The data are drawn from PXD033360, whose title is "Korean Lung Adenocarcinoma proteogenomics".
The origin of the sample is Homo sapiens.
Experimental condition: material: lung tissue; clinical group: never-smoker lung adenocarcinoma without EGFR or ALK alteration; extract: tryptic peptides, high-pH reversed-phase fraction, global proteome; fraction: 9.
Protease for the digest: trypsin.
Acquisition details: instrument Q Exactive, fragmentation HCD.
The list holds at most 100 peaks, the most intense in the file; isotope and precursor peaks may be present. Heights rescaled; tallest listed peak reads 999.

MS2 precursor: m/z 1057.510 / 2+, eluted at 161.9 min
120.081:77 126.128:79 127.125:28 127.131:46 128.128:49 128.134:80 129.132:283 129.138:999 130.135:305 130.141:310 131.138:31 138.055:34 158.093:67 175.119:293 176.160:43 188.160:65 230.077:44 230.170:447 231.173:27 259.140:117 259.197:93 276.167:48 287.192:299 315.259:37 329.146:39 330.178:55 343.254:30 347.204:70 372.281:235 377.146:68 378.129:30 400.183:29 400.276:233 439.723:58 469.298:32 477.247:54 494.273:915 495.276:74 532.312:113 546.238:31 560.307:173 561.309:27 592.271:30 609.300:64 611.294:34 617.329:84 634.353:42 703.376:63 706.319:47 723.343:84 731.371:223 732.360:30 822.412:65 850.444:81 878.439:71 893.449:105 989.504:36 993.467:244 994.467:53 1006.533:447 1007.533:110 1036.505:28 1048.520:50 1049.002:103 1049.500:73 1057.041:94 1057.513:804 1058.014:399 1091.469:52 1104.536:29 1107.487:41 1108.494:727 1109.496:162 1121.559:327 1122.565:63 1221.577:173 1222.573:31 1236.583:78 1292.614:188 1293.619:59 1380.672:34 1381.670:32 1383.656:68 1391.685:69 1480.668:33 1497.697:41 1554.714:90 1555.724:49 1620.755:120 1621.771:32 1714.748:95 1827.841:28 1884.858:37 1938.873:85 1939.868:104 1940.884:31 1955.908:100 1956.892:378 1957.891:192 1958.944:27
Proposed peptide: [TMT6plex]-GLC[Carbamidomethyl]GNFDDIAVNDFATR 0.99
Mods: a TMT 6/10/11-plex tag on the N-terminus and carbamidomethylation on C3 | Formula: C88[13C]4H141N24[15N]O30S | Calculated mass: 2113.0101 Da | Cleavages seen: 16 of 16 | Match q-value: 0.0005 | Observed mass: 2113.005 Da | Termini: one end was not made by the enzyme | Residues the ladder does not order: none
Peaks accounted for:
- 129.138: reporter
- 494.273: y4
- 1057.513: precursor++
- 1108.494: b8
- 1006.533: y9
- 230.170: whole tag
- 1058.014: precursor++ iso1
- 1121.559: y10
- 130.141: reporter
- 130.135: reporter
- 287.192: b1
- 175.119: y1
- 129.132: reporter
- 993.467: b7
- 372.281: a2
- 400.276: b2
- 731.371: b5
- 1292.614: b10
- 1221.577: b9
- 560.307: b3
- 1109.496: b8 iso1
- 1620.755: b13
- 259.140: y2-NH3
- 532.312: a3
- 1007.533: y9 iso1
- 893.449: y8
- 1049.002: precursor-NH3++
- 1714.748: y15
- 259.197: a1
- 1554.714: y14
- 617.329: b4
- 723.343: y6
- 850.444: a6
- 128.134: reporter
- 126.128: reporter
- 1236.583: y11
- 120.081: immonium F
- 495.276: y4 iso1
- 1049.500: precursor-NH3++ iso1
- 878.439: b6
- 347.204: y3
- 1391.685: b11
- 1383.656: y12
- 377.146: int(NFD)
- 158.093: y1-NH3
- 822.412: y7
- 609.300: y5
- 1122.565: y10 iso1
- 703.376: a5
- 1293.619: b10 iso1
- 330.178: y3-NH3
- 477.247: y4-NH3
- 994.467: b7 iso1
- 1091.469: b8-NH3
- 128.128: reporter
- 1555.724: y14 iso1
- 276.167: y2
- 706.319: y6-NH3
- 127.131: reporter
- 230.077: int(ND)
- 1497.697: y13
- 329.146: int(VND)
- 989.504: y9-NH3
- 1480.668: y13-NH3
- 1621.771: b13 iso1
- 1222.573: b9 iso1
- 131.138: reporter
- 378.129: int(FDD)
- 592.271: y5-NH3
- 1104.536: y10-NH3
- 400.183: int(AVND)
- 127.125: reporter
- 1827.841: y16
- 561.309: b3 iso1
- 231.173: whole tag iso1